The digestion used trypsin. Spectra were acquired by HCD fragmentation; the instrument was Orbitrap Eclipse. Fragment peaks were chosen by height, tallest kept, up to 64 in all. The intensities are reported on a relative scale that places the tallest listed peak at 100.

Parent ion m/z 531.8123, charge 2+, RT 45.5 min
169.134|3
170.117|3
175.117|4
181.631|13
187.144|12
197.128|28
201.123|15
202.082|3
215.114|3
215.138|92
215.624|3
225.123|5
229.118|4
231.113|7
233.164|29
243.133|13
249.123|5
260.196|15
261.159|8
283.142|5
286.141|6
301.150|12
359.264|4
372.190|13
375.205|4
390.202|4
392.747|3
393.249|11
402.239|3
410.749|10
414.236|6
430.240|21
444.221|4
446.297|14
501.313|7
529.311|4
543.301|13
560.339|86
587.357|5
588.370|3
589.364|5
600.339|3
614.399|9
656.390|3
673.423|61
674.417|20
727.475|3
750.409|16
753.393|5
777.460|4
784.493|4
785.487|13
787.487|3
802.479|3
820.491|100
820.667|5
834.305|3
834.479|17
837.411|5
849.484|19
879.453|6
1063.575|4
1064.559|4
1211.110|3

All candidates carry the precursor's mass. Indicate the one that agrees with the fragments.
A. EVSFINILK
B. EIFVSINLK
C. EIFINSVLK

C, i.e. EIFINSVLK. Matched b and y fragment ions: 2 for A, 6 for B and 9 for C.

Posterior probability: 99%
Assigned peaks: 820.491: y7; 215.138: a2; 560.339: y5; 673.423: y6; 233.164: int IF-CO; 260.196: y2; 446.297: y4; 372.190: b3-H2O; 243.133: b2; 301.150: int NSV; 410.749: y7^2; 261.159: int IF; 414.236: int INSV; 283.142: int NSV-H2O; 225.123: b2-H2O; 359.264: y3; 375.205: int FIN; 390.202: b3; 402.239: y7-NH3^2; 656.390: y6-NH3; 202.082: int NS; 802.479: y7-H2O
Likely co-fragmented peptide: LLSAHDLELAVPGTR [z=3] - 175.117: y1; 430.240: y4; 529.311: y5; 750.409: b7; 879.453: b8; 1063.575: b10